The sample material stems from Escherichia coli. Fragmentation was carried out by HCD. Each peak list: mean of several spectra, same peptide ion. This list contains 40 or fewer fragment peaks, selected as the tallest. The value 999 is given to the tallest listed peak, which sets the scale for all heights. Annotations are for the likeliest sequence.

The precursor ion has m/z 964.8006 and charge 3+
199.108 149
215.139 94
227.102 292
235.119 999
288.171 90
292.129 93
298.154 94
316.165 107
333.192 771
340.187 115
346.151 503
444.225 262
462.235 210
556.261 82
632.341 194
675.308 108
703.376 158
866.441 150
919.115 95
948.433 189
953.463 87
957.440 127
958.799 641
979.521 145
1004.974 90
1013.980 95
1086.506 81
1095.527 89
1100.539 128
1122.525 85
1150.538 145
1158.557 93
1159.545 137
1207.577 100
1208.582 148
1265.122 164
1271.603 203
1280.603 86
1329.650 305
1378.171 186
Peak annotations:
333.192,y2+ +WK
462.235,y3+ +E
632.341,y5+ +GI
703.376,y6+ +A
866.441,y7+ +Y
979.521,y8+ +I
1100.539,y18++
1208.582,y20++ +TD
1265.122,y21++ +L
1329.650,y22++ +E
1378.171,y23++ +P
919.115,y23+++
235.119,b2+ +HP
957.440,b16++
1013.980,b17++ +I
1159.545,b20++ +YAG
1280.603,b22++ +IE
316.165,y2-NH3+
444.225,y3-H2O+
346.151,b3-H2O+
675.308,b6-H2O+
948.433,b16-H2O++
1004.974,b17-H2O++
1086.506,b18-H2O++
1122.525,b19-NH3++
1150.538,b20-H2O++
1207.577,b21-NH3++
1271.603,b22-H2O++
958.799,parent-H2O+++
199.108,internal-PE-CO
215.139,internal-LT
227.102,internal-PE
292.129,internal-YAG
340.187,internal-PEL
556.261,internal-PELTD
Proposed sequence: HPELTDMVIFRENSEDIYAGIEWK (prob. 0.99)
Mods: none; Theoretical neutral mass: 2891.3800 Da; Intensity explained: 94%; Bond coverage: 12 of 23; Taxon: Escherichia coli; Residues the ladder does not order: T5-D6, M7-D16, W23-K24